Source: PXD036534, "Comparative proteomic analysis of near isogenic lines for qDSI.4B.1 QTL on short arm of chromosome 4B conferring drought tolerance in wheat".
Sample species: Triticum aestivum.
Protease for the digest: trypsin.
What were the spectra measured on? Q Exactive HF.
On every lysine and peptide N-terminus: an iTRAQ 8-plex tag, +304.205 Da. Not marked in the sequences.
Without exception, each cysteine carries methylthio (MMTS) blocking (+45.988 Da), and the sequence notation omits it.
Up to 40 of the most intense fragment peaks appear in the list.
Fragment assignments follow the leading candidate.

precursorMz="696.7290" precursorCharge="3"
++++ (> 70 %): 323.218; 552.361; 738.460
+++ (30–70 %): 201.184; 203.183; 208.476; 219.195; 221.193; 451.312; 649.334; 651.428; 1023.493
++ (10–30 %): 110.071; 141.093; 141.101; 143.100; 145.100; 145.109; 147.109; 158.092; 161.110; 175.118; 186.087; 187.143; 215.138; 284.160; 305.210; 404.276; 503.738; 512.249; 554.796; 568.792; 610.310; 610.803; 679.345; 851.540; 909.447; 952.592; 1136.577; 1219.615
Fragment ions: y1 +K at 451.312, y2 +T at 552.361, y3 +V at 651.428, y4 +S at 738.460, y5 +L at 851.540, y6 +T at 952.592, b7 at 909.447, b8 +N at 1023.493, b9 +I at 1136.577, b10-H2O at 1219.615, tag ion at 305.210
First choice: NASSSTGNITLSVTK [0.99]
Elemental formula: C74[13C]14H154N24[15N]2O31; Mass error: -1.5 ppm; Residues the ladder does not order: N1-G7